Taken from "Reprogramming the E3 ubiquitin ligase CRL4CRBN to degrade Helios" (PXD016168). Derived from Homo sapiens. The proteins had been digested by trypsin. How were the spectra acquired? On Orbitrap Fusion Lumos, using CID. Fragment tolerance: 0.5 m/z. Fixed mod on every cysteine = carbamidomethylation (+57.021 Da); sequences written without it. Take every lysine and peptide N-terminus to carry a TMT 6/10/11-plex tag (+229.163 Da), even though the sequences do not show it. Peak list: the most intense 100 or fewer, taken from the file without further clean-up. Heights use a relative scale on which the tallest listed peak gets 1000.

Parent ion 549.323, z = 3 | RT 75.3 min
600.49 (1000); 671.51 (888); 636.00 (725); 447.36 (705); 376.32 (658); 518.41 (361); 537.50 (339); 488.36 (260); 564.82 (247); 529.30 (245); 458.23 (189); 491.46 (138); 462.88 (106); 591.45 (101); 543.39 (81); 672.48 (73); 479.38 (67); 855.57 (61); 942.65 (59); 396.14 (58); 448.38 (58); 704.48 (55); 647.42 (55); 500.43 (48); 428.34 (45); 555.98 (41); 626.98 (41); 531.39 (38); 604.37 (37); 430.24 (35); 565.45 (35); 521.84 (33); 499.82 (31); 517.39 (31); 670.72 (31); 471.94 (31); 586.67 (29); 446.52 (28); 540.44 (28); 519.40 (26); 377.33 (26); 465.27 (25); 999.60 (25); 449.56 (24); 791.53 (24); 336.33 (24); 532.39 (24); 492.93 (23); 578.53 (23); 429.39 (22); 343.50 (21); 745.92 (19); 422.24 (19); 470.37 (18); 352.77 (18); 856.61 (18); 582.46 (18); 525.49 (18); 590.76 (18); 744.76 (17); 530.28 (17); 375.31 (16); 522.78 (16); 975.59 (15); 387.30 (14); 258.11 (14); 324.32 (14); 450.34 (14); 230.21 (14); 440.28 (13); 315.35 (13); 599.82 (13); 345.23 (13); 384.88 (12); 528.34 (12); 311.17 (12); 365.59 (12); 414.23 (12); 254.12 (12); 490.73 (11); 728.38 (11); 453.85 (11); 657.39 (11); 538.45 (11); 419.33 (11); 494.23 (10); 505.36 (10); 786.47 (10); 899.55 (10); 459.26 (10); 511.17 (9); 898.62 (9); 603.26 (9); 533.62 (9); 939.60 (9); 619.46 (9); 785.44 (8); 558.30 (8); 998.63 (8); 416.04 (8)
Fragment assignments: 376.32 is y1, 377.33 is y1 isotope, 428.34 is b6(2+), 447.36 is y2, 448.38 is y2 isotope, 462.88 is b7-18(2+), 471.94 is b7(2+), 488.36 is y8(2+), 491.46 is b8-18(2+), 518.41 is y3, 519.40 is y3 isotope, 543.39 is b3, 564.82 is b9(2+), 591.45 is b10-18(2+), 600.49 is b10(2+), 636.00 is b11(2+), 647.42 is y4, 671.51 is b4, 672.48 is b4 isotope, 704.48 is y5, 791.53 is y6, 855.57 is b6, 856.61 is b6 isotope, 942.65 is b7, 999.60 is b8
Call: LSLQPSSGEAAK
P(correct): 99%
Also possible: none
Modified residues: only the fixed ones | Molecular formula: C66[13C]8H126N16[15N]2O23 | Calculated mass: 1644.9452 Da | Matched intensity: 73% | Organism: Homo sapiens | Observed mass: 1644.947 Da | Order not fixed by the main ion series: L1-L3, P5-S6